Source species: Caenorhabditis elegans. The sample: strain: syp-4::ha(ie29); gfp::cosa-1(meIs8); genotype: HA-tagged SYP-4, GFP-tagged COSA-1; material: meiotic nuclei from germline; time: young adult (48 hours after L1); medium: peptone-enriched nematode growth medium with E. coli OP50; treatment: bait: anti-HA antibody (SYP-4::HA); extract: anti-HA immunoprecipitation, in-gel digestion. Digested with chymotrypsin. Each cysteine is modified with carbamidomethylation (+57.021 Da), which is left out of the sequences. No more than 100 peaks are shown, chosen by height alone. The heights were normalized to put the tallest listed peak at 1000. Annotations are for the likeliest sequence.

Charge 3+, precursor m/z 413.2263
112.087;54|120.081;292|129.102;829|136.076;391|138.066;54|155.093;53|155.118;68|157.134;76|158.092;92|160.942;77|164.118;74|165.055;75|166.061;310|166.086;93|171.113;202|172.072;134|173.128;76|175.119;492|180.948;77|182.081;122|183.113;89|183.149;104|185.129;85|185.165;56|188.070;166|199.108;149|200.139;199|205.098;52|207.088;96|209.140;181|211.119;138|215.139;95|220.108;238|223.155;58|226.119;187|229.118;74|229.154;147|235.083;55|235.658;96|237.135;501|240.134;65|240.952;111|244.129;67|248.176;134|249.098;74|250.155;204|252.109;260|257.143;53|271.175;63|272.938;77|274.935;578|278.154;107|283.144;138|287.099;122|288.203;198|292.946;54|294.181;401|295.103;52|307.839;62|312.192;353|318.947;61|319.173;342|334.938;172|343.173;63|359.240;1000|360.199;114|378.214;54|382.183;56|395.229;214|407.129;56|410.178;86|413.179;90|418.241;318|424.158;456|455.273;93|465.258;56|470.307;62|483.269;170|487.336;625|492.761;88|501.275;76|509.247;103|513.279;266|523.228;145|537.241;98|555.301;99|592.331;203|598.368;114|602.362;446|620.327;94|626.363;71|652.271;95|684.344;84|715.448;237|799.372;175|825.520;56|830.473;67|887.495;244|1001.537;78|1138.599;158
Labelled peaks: 359.240: y3 | 487.336: y4 | 237.135: b2 | 175.119: y1 | 424.158: int HNGD | 602.362: y5 | 887.495: y8 | 715.448: y6 | 288.203: y2 | 209.140: a2 | 1138.599: y10 | 523.228: b5 | 287.099: int NGD | 235.658: y4-17(2+) | 158.092: y1-17 | 492.761: y9-17(2+) | 1001.537: y9 | 501.275: y9(2+) | 830.473: y7 | 271.175: y2-17 | 470.307: y4-17 | 112.087: immonium R-17
Best candidate: VHNGDLDKAIR
Certainty: 99%
Molecular formula: C52H88N18O17
Precursor error: -0.3 ppm
Share of listed intensity explained: 33%
Bonds covered: 10 of 10
Protein: MICOS complex subunit MIC60-1 (immt-1, Q22505)
Species: Caenorhabditis elegans
Observed mass: 1236.657 Da
Peptide ends: one end was not made by the enzyme
Stretches of unproven order: none